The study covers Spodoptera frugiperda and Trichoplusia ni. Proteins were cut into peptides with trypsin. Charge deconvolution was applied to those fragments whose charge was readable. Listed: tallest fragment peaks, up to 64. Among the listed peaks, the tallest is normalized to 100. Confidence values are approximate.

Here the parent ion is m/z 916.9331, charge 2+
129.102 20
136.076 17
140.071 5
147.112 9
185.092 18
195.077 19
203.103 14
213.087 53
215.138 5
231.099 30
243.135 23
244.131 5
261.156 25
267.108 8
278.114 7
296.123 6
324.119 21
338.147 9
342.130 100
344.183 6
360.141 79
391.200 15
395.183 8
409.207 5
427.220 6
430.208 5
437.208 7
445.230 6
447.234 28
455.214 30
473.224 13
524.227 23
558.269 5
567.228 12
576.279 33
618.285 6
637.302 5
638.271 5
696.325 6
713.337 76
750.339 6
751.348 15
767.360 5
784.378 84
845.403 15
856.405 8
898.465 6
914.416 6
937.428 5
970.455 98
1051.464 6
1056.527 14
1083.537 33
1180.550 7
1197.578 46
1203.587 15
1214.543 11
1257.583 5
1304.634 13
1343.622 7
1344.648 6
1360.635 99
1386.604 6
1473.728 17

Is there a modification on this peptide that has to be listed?
No reportable modification.

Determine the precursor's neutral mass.
1831.852 Da, i.e. (m/z − 1.00728) × 2.

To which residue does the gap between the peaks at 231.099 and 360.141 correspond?
The gap comes to 129.042. The residue that fits is glutamate (E), residue mass 129.043.

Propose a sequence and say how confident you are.
  ETELYNLWAHEWNK | 99%

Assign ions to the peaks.
129.10 [y1-H2O+], 136.08 [immonium Y], 147.11 [y1+], 203.10 [a2+], 213.09 [b2-H2O+], 215.14 [internal-EL-CO], 231.10 [b2+], 243.14 [internal-EL], 244.13 [y2-NH3+], 261.16 [y2+], 267.11 [internal-HE], 278.11 [internal-YN], 338.15 [internal-AHE], 342.13 [b3-H2O+], 344.18 [internal-TEL], 360.14 [b3+], 391.20 [internal-LYN], 395.18 [internal-WAH], 430.21 [y3-NH3+], 445.23 [a4+], 447.23 [y3+], 455.21 [b4-H2O+], 473.22 [b4+], 524.23 [internal-WAHE], 558.27 [y4-H2O+], 567.23 [internal-HEWN], 576.28 [y4+], 713.34 [y5+], 750.34 [b6+], 784.38 [y6+], 845.40 [b7-H2O+], 970.46 [y7+], 1083.54 [y8+], 1180.55 [y9-NH3+], 1197.58 [y9+], 1257.58 [b10+], 1343.62 [y10-NH3+], 1360.64 [y10+], 1473.73 [y11+]

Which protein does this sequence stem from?
Ribonuclease Oy (LOC113497283, A0A7E5VW61, Trichoplusia ni), residues 121 to 134.

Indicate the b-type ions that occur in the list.
b2, b3, b4, b6 and b10.